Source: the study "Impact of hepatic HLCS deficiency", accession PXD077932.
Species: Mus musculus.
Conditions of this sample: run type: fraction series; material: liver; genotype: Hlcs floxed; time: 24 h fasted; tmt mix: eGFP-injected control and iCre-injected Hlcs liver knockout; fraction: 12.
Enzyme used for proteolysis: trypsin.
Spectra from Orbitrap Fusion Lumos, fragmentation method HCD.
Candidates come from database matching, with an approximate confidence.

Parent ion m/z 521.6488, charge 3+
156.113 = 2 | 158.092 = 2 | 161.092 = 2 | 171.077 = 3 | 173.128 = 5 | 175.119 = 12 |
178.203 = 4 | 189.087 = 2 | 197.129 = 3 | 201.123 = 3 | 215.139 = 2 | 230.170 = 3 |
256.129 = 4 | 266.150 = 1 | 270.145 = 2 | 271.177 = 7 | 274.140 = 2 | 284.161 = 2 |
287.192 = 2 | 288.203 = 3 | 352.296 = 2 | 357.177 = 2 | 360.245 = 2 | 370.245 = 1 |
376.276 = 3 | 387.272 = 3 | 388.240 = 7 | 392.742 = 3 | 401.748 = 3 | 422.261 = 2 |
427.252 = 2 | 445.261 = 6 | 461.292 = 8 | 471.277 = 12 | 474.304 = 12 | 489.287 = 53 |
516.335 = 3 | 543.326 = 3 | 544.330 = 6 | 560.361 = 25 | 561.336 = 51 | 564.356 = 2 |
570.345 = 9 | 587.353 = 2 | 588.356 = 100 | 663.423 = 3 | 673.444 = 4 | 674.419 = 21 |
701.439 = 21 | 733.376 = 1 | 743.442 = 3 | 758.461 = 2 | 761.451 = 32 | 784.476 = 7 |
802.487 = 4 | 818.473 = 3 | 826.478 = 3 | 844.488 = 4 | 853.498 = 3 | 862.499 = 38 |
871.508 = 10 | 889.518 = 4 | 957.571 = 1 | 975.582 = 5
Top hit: [TMT6plex]-GTTVITSLSSVLR 99%
Mods: a TMT 6/10/11-plex tag on the N-terminus | Elemental formula: C65[13C]4H124N17[15N]O22 | Precursor mass error: +0.2 ppm | Share of listed intensity explained: 89% | Backbone bonds with an ion: 12 of 12 | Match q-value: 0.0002 | Taxon: Mus musculus | Measured neutral mass: 1561.925 Da | Stretches of unproven order: none
Fragment ions:
156.113 = 2 [?] | 158.092 = 2 [y1-NH3] | 161.092 = 2 [internal-TS-CO] | 171.077 = 3 [internal-TS-H2O] | 173.128 = 5 [internal-TV-CO] | 175.119 = 12 [y1] |
178.203 = 4 [?] | 189.087 = 2 [internal-TS] | 197.129 = 3 [internal-IT-H2O] | 201.123 = 3 [internal-TV] | 215.139 = 2 [internal-IT] | 230.170 = 3 [whole tag] |
256.129 = 4 [internal-SSV-H2O] | 266.150 = 1 [?] | 270.145 = 2 [?] | 271.177 = 7 [y2-NH3] | 274.140 = 2 [internal-SSV] | 284.161 = 2 [?] |
287.192 = 2 [b1] | 288.203 = 3 [y2] | 352.296 = 2 [?] | 357.177 = 2 [?] | 360.245 = 2 [a2] | 370.245 = 1 [y3-NH3] |
376.276 = 3 [?] | 387.272 = 3 [y3] | 388.240 = 7 [b2] | 392.742 = 3 [?] | 401.748 = 3 [?] | 422.261 = 2 [?] |
427.252 = 2 [?] | 445.261 = 6 [?] | 461.292 = 8 [a3] | 471.277 = 12 [b3-H2O] | 474.304 = 12 [y4] | 489.287 = 53 [b3] |
516.335 = 3 [?] | 543.326 = 3 [y5-H2O] | 544.330 = 6 [?] | 560.361 = 25 [a4] | 561.336 = 51 [y5] | 564.356 = 2 [?] |
570.345 = 9 [b4-H2O] | 587.353 = 2 [?] | 588.356 = 100 [b4] | 663.423 = 3 [?] | 673.444 = 4 [a5] | 674.419 = 21 [y6] |
701.439 = 21 [b5] | 733.376 = 1 [?] | 743.442 = 3 [y7-H2O] | 758.461 = 2 [?] | 761.451 = 32 [y7] | 784.476 = 7 [b6-H2O] |
802.487 = 4 [b6] | 818.473 = 3 [?] | 826.478 = 3 [?] | 844.488 = 4 [y8-H2O] | 853.498 = 3 [?] | 862.499 = 38 [y8] |
871.508 = 10 [b7-H2O] | 889.518 = 4 [b7] | 957.571 = 1 [y9-H2O] | 975.582 = 5 [y9]